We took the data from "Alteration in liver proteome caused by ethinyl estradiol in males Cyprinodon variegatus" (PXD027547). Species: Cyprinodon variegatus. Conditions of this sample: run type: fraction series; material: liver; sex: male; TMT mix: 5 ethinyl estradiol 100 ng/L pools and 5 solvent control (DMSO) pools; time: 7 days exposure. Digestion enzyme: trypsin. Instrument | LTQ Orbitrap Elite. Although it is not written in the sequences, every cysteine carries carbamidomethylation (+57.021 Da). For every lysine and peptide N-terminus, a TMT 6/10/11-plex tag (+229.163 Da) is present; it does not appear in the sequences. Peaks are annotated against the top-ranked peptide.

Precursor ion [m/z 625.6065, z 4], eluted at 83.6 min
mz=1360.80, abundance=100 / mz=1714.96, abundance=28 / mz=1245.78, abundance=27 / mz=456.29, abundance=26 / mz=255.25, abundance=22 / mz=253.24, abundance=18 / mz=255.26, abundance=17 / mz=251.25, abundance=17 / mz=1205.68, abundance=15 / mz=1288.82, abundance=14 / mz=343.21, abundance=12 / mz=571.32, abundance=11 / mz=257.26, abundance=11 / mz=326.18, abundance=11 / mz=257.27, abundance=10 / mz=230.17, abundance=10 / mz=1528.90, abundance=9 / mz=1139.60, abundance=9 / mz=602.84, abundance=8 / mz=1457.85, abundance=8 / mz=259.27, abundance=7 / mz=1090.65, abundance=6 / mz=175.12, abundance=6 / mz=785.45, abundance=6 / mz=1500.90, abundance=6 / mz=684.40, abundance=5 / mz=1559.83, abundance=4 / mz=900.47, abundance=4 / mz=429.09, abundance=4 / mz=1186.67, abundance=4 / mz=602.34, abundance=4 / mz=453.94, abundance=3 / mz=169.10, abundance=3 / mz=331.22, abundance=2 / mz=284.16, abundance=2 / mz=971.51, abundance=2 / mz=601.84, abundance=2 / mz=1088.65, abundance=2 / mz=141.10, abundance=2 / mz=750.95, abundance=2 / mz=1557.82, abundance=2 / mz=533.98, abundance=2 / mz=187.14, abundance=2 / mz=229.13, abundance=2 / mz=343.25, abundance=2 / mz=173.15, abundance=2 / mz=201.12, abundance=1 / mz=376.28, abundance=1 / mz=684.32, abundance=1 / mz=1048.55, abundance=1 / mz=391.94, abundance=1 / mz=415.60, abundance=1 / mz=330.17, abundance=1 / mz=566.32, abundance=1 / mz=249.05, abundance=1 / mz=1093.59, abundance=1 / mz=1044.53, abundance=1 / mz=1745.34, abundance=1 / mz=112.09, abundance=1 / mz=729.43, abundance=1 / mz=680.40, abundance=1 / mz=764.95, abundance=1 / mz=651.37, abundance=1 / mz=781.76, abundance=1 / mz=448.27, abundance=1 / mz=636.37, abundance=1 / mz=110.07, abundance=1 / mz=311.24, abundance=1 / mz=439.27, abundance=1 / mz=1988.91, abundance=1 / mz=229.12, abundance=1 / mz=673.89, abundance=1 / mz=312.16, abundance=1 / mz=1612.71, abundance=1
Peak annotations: 112.09 immonium R-NH3; 141.10 internal-PA-CO; 169.10 internal-PA; 175.12 y1; 201.12 internal-ID-CO; 229.12 internal-ID; 229.13 y2-NH3; 230.17 intact tag; 312.16 internal-DTI-H2O; 326.18 y3-NH3; 330.17 internal-DTI; 343.21 y3; 439.27 y4-NH3; 456.29 y4; 533.98 b9+++; 571.32 y5; 684.40 y6; 729.43 b7++; 764.95 b8++; 785.45 y7; 900.47 y8; 971.51 y9; 1139.60 y11; 1245.78 b5; 1360.80 b6; 1457.85 b7; 1500.90 a8; 1528.90 b8; 1714.96 b10
Likeliest peptide: GKKEDDPAADTIDIPAR
P(correct): 0.99
Modifications: only the fixed ones
Precursor neutral mass: 2498.397 Da